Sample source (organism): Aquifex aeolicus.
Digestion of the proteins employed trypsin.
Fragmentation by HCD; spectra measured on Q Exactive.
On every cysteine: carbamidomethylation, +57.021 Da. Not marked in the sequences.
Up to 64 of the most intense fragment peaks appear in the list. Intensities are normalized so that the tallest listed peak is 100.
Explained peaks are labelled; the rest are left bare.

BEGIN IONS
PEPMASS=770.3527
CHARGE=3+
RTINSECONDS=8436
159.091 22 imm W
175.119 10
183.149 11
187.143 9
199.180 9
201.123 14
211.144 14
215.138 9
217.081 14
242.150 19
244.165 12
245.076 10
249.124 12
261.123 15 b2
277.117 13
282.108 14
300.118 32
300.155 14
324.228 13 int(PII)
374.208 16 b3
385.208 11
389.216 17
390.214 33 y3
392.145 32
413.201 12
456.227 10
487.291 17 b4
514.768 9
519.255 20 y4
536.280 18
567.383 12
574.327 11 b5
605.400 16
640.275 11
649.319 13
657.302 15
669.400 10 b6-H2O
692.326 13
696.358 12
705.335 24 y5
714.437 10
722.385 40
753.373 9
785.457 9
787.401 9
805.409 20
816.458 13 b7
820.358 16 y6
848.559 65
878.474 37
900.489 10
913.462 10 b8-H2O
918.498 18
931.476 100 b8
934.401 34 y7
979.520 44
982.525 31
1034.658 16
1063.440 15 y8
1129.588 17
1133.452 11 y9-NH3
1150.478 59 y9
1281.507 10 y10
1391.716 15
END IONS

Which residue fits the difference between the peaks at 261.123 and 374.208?
A gap of 113.085 fits leucine or isoleucine (L/I), residue mass 113.084.

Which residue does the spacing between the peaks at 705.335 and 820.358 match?
Gap 115.023: aspartate (D), residue mass 115.027.

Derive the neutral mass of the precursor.
That works out to 2308.036 Da: (m/z − 1.00728) × 3.

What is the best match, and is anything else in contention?
YPIISIEDPMSENDWEGWK
Confidence in the match: 0.99
Probably co-isolated: IQFTSDLLPSDITGVSVFNQK [z=3] - b2 242.150, b3 389.216, y4 536.280, b6 692.326, y6 722.385, b7 805.409, y8 878.474, b8 918.498, y9 979.520, y13 1391.716